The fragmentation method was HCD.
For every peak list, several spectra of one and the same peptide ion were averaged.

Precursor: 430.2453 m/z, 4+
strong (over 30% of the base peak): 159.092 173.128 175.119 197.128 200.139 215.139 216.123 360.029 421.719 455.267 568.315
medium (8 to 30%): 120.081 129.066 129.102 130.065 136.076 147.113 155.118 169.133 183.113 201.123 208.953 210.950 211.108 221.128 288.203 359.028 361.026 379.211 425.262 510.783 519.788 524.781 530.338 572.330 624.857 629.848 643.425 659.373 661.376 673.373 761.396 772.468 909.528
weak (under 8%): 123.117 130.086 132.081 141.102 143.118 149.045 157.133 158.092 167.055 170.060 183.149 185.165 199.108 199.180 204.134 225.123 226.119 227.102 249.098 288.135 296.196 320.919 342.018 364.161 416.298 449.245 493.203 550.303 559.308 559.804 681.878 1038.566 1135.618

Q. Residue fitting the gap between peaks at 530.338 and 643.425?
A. They sit 113.087 apart, and that matches leucine or isoleucine (L/I) (residue mass 113.084).

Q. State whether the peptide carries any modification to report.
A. The answer is no.

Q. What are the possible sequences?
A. EILNLPEHELNKLR
Confidence in the match: 0.99

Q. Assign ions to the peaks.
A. 568.315 is y(9)++; 200.139 is y(3)-NH3++; 455.267 is y(7)++; 175.119 is y(1); 379.211 is y(9)+++; 772.468 is y(6); 288.203 is y(2); 530.338 is y(4); 643.425 is y(5); 624.857 is y(10)++; 519.788 is y(8)++; 909.528 is y(7); 510.783 is y(8)-H2O++; 559.804 is y(9)-NH3++; 681.878 is y(11)++; 1135.618 is y(9); 364.161 is PEH internal; 416.298 is y(3); 559.308 is y(9)-H2O++; 493.203 is PEHE internal; 1038.566 is y(8); 225.123 is b(2)-H2O; 158.092 is y(1)-NH3

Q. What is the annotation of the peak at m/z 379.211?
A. That's y(9)+++ at m/z 379.211, in other words the last 9 residues (PEHELNKLR), charge 3+.

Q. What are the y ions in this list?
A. y1, y2, y3, y4, y5, y6, y7, y8, y9, y10 and y11.

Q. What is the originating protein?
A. Oligopeptide transport ATP-binding protein OppD (oppD, P76027), residues 89 to 102.